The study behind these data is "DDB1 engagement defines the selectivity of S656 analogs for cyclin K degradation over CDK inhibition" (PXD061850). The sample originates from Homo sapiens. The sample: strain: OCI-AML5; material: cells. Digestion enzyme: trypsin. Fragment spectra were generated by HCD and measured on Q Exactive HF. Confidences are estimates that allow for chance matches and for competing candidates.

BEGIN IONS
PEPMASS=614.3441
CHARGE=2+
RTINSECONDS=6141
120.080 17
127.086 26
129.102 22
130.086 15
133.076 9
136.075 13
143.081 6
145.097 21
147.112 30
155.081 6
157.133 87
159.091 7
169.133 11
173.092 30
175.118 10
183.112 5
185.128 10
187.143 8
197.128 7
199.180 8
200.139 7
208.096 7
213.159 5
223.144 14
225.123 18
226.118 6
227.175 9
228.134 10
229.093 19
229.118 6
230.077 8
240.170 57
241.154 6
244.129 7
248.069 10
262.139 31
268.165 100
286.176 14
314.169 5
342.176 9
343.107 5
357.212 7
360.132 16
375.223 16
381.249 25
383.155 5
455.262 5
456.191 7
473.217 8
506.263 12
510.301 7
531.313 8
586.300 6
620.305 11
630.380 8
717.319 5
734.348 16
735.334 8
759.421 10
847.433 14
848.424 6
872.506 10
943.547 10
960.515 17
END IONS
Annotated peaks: 147.112 (y1 +K); 262.139 (y2 +D); 375.223 (y3 +L); 506.263 (y4 +M); 620.305 (y5 +N); 734.348 (y6 +N); 847.433 (y7 +I); 960.515 (y8 +L); 268.165 (b2 +[Delta:H(2)C(2)]-IQ); 381.249 (b3 +L); 129.102 (y1-H2O); 130.086 (y1-NH3); 244.129 (y2-H2O); 357.212 (y3-H2O); 717.319 (y6-NH3); 240.170 (a2); 342.176 (internal-INN); 360.132 (internal-NNM); 455.262 (internal-LINN); 473.217 (internal-INNM)
Plausible peptides:
- [Delta:H(2)C(2)]-IQLINNMLDK (probable)
Modifications: an acetaldehyde adduct on the N-terminus
Share of listed intensity explained: 45%
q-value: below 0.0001
Protein match: Phosphoglycerate kinase 1 (PGK1, P00558)
Residues: 221-230
Protein's organism: Homo sapiens
Order not fixed by the main ion series: I1-Q2